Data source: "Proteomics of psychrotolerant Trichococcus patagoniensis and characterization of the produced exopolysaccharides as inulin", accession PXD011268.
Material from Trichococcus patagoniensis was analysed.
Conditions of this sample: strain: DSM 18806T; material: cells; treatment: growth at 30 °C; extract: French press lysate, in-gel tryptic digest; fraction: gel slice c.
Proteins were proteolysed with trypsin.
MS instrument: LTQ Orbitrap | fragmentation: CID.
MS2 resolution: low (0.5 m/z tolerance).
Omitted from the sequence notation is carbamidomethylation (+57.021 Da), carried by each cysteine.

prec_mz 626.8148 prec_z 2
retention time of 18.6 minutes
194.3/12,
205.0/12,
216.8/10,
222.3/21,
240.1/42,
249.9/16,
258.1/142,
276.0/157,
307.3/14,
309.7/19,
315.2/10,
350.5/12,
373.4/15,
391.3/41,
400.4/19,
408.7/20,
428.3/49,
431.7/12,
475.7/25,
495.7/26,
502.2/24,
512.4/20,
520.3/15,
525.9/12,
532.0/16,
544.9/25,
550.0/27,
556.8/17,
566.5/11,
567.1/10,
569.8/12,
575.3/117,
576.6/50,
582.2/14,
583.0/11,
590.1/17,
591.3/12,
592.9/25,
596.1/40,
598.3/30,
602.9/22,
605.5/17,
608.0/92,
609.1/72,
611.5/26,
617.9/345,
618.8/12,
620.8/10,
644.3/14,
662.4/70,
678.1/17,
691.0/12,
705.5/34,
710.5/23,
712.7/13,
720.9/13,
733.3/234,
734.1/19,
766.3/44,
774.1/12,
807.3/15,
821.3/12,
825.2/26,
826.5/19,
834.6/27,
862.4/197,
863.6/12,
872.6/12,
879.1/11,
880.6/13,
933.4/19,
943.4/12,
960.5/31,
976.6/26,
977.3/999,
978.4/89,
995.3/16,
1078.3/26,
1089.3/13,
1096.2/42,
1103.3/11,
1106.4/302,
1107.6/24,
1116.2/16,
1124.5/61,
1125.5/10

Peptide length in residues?
Residues: 11.

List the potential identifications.
RTGIFSAEDEK, probability 99%

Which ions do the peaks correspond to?
* 240.1 = b(2)-H2O+
* 258.1 = b(2)+
* 276.0 = y(2)+
* 391.3 = y(3)+
* 428.3 = b(4)+
* 502.2 = y(4)-H2O+
* 575.3 = b(5)+
* 617.9 = precursor-H2O++
* 662.4 = b(6)+
* 733.3 = b(7)+
* 734.1 = b(7)+ M+1
* 825.2 = y(7)+
* 862.4 = b(8)+
* 863.6 = b(8)+ M+1
* 960.5 = b(9)-NH3+
* 977.3 = b(9)+
* 978.4 = b(9)+ M+1
* 1106.4 = b(10)+

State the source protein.
AGZA family xanthine/uracil permease-like MFS transporter (C8U37_10565, A0A2T5IMZ1), residues 311 to 321.

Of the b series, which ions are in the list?
b2, b4, b5, b6, b7, b8, b9 and b10.

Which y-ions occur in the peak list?
y2, y3 and y7.

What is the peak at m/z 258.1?
m/z 258.1 is labelled b(2)+, which refers to the first 2 residues (RT), charge 1+.